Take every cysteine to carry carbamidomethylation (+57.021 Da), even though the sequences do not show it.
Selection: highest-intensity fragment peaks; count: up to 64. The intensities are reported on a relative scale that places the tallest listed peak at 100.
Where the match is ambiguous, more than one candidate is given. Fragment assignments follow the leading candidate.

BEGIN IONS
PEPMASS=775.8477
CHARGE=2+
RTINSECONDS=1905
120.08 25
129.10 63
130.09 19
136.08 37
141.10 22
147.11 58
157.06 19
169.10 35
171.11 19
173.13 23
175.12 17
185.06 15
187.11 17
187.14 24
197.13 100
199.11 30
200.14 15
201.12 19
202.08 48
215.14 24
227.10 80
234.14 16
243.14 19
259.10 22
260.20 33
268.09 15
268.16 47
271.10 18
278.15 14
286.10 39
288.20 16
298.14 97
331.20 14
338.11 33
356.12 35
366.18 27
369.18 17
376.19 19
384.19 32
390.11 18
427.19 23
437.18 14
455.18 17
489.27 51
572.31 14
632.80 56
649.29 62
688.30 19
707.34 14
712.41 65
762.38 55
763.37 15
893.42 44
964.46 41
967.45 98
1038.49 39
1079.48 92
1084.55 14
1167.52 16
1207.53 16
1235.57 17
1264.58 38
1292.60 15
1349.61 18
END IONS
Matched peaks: y10 = 1079.48, y1-H2O = 129.10, y6 = 649.29, y1 = 147.11, y7 = 762.38, y5 = 489.27, b2 = 202.08, y8 = 893.42, y9 = 964.46, b5-NH3 = 356.12, y2 = 260.20, b3 = 259.10, y1-NH3 = 130.09, y14 = 1349.61, int CGGD = 390.11, b6-NH3 = 455.18, y12 = 1235.57, b2-NH3 = 185.06, y13 = 1292.60
Interpretation: SNGGGVDAMLCGGDIK
Confidence in the match: near certain, 99%
PTMs: only the fixed ones
Cleavages seen: 11 of 15
Neutral mass: 1549.681 Da
Order taken from the database: S1-N2, G5-V6, G12-D14
Probably mixed in: ITAPEAPYSDNIMK, charge 2, m/z 775.38; its peaks: b2 = 215.14, y2 = 278.15, y6 = 707.34, y8 = 967.45, y9 = 1038.49, y10 = 1167.52, y11 = 1264.58

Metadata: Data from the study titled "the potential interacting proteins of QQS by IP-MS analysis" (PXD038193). Biological source: Arabidopsis thaliana. Sample conditions: material: anthers; time: flower stage 12-15; genotype: wild type; extract: anti-FLAG immunoprecipitation. Proteolytic enzyme: trypsin. Fragmentation by HCD; spectra measured on LTQ.